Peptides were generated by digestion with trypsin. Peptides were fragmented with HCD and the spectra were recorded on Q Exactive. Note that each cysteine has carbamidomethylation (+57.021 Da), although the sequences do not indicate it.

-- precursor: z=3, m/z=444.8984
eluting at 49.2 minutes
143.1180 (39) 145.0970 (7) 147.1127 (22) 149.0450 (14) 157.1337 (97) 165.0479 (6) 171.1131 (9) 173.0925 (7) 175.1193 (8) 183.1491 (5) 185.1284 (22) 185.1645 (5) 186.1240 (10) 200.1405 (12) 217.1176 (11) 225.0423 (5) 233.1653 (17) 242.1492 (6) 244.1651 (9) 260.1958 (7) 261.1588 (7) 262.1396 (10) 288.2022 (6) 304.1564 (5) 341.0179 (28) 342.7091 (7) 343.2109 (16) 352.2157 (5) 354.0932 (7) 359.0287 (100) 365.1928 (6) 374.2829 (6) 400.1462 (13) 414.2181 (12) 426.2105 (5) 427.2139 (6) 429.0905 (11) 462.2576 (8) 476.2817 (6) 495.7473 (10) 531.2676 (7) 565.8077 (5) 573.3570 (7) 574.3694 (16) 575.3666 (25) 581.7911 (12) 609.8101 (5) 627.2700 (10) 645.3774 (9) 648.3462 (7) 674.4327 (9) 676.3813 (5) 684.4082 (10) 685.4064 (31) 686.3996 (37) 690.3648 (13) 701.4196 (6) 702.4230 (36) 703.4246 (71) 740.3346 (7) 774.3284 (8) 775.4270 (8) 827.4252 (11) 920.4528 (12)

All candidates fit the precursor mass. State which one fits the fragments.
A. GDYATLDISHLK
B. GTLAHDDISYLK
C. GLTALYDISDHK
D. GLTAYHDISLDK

GLTAYHDISLDK, option D. How many b and y ions does each candidate match? 2 for A, 5 for B, 5 for C and 10 for D.

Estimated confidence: secure, 99%
Fragment ions:
147.1127  y1
262.1396  y2
462.2576  y4
690.3648  y6
827.4252  y7
414.2181  y7(2+)
495.7473  y8(2+)
531.2676  y9(2+)
581.7911  y10(2+)
171.1131  b2
740.3346  b7-H2O
427.2139  b8-H2O(2+)
143.1180  a2
244.1651  a3